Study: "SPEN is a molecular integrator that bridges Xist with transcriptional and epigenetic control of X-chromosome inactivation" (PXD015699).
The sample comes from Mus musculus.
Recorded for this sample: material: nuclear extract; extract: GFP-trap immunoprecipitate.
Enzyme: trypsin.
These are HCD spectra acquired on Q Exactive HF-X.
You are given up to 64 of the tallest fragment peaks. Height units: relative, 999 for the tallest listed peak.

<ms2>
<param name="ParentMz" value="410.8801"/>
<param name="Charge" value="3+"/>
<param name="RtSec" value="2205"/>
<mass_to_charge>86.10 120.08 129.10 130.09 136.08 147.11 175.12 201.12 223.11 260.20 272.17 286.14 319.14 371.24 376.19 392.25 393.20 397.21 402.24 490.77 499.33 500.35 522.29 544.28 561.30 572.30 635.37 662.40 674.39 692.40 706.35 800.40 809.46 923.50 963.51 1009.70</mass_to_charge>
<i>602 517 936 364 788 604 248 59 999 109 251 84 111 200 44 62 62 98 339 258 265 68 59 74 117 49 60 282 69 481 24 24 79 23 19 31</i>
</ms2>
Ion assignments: y1 at 175.12; y2 at 272.17; y3 at 371.24; y4 at 499.33; y5 at 662.40; y6 at 809.46; y8++ at 490.77; y9++ at 572.30; y8-NH3 at 963.51; a2 at 223.11; int GNF at 319.14; imm(F) at 120.08; imm(Y) at 136.08
Peptide: SYGNFYKVPR 99%
Monoisotopic mass: 1229.6193 Da
Mass error: -0.7 ppm
From protein: 3'-5' exoribonuclease 1 (Eri1, Q7TMF2)
Position in protein: 259-268
Organism: Mus musculus
Precursor neutral mass: 1229.618 Da
Residues the ladder does not order: G3-N4
Likely interfering peptide: KGIDFLK, 2+, precursor 410.75. Ions: y1 at 147.11; y2 at 260.20; y4 at 522.29; b5 at 561.30; b6 at 674.39; y6 at 692.40